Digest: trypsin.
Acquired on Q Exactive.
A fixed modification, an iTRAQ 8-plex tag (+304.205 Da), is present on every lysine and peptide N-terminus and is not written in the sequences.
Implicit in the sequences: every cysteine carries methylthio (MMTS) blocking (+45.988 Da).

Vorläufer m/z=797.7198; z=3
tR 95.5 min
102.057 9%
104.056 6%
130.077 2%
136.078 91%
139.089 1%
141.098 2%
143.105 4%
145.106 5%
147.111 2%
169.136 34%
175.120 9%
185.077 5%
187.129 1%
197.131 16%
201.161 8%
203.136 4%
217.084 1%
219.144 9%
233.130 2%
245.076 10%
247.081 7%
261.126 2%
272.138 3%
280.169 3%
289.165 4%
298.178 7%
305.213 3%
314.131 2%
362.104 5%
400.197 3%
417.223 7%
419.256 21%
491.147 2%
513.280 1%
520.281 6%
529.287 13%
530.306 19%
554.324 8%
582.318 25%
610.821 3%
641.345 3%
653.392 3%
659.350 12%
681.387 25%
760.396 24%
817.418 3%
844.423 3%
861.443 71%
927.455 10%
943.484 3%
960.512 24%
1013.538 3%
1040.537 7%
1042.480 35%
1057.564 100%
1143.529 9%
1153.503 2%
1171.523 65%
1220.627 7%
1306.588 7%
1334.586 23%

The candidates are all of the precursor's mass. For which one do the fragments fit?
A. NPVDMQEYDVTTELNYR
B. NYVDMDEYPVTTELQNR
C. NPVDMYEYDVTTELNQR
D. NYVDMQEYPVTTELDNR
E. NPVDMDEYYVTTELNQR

Answer: B

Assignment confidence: very strong
Identified fragments: {"imm(Y)": 136.078, "y1": 175.120, "PV internal": 197.131, "DE-CO internal": 217.084, "YP-CO internal": 233.130, "DE internal": 245.076, "YP internal": 261.126, "y2-NH3": 272.138, "y2": 289.165, "PVT internal": 298.178, "whole tag": 305.213, "DMD internal": 362.104, "y3-NH3": 400.197, "y3": 417.223, "b1": 419.256, "DMDE internal": 491.147, "y4-NH3": 513.280, "y9-H2O^2+": 520.281, "y9^2+": 529.287, "y4": 530.306, "a2": 554.324, "b2": 582.318, "y10^2+": 610.821, "y5-H2O": 641.345, "a3": 653.392, "y5": 659.350, "b3": 681.387, "y6": 760.396, "y7-NH3": 844.423, "y7": 861.443, "b5": 927.455, "y8-NH3": 943.484, "y8": 960.512, "y9-NH3": 1040.537, "b6": 1042.480, "y9": 1057.564, "a7": 1143.529, "b7-H2O": 1153.503, "b7": 1171.523, "y10": 1220.627, "a8": 1306.588, "b8": 1334.586}